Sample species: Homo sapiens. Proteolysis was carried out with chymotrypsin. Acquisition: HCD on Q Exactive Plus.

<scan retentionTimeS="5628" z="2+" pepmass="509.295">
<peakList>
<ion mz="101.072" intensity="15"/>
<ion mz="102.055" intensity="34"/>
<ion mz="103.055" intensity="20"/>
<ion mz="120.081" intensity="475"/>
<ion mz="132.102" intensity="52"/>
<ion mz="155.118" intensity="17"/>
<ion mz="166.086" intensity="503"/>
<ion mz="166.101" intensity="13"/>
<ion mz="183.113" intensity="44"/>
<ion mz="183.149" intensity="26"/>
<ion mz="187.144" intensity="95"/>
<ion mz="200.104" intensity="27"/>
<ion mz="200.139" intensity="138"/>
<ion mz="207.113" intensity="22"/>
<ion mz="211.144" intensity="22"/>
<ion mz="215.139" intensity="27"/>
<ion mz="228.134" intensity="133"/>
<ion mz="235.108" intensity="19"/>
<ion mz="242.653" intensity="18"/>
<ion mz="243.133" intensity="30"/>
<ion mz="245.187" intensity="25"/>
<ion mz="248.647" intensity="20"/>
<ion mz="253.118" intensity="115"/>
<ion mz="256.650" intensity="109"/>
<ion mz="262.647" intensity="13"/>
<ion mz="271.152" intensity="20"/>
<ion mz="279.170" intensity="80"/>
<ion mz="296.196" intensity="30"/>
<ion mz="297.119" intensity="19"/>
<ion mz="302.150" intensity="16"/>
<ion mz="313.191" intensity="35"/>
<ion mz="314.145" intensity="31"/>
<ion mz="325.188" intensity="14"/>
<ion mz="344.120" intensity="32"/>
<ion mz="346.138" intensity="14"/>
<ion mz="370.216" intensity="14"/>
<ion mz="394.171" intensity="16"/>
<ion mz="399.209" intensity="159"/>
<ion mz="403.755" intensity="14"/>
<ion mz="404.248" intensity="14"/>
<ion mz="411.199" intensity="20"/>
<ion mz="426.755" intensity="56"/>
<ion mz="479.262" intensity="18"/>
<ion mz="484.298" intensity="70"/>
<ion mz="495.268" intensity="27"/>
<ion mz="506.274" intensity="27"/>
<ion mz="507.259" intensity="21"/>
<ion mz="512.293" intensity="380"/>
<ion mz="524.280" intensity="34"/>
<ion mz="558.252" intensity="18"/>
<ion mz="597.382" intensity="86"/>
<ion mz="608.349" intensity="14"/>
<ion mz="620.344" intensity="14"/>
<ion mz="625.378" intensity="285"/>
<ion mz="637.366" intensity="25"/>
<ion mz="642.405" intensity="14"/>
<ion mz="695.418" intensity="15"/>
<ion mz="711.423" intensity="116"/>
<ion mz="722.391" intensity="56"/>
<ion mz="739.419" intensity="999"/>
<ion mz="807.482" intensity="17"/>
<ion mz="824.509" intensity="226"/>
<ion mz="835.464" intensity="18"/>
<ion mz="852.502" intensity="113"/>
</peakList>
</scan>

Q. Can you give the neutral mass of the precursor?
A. Computed: 1016.575 Da. Method: (m/z − 1.00728) × 2.

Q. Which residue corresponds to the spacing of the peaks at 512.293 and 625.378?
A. The match is leucine or isoleucine (L/I): gap 113.085, residue mass 113.084.

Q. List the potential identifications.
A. RNQLLNIF [0.98]

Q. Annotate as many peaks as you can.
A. 739.419 = b6, 166.086 = y1, 120.081 = Imm-F, 512.293 = b4, 625.378 = b5, 824.509 = a7, 399.209 = b3, 200.139 = int(LN-CO), 228.134 = int(LN), 711.423 = a6, 852.502 = b7, 256.650 = b4++, 597.382 = a5, 279.170 = y2, 484.298 = a4, 722.391 = b6-NH3, 426.755 = b7++, 313.191 = b5++, 495.268 = b4-NH3, 271.152 = b2, 101.072 = Imm-Q, 608.349 = b5-NH3, 370.216 = b6++

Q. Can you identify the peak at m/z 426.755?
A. At m/z 426.755 the ion is b7++, which denotes the first 7 residues (RNQLLNI), charge 2+.

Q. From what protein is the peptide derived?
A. Dihydroxyacetone phosphate acyltransferase (GNPAT, O15228), residues 482 to 489.